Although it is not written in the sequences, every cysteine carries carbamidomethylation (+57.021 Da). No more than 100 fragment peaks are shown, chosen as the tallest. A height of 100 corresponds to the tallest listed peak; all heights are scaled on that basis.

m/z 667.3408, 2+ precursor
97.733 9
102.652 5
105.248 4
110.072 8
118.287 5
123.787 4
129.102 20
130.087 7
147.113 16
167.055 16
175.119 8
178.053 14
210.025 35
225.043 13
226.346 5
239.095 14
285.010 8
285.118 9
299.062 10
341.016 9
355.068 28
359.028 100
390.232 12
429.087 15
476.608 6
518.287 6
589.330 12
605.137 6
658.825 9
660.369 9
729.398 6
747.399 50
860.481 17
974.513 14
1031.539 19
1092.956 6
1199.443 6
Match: GGSTGNLSAAQGSVK
How sure: firm
Modifications: none
Chemical formula: C53H92N18O22
Precursor error: +2.8 ppm
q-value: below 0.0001
Precursor neutral mass: 1332.667 Da
Stretches of unproven order: G1-T4, G12-V14
Peak identities:
147.113: y1
390.232: y4
518.287: y5
589.330: y6
660.369: y7
747.399: y8
860.481: y9
974.513: y10
1031.539: y11
129.102: y1-H2O
130.087: y1-NH3
729.398: y8-H2O
285.118: b4-H2O
658.825: p-NH3^2+

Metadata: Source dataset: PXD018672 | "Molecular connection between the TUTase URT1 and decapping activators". Derived from Arabidopsis thaliana. Digested with trypsin.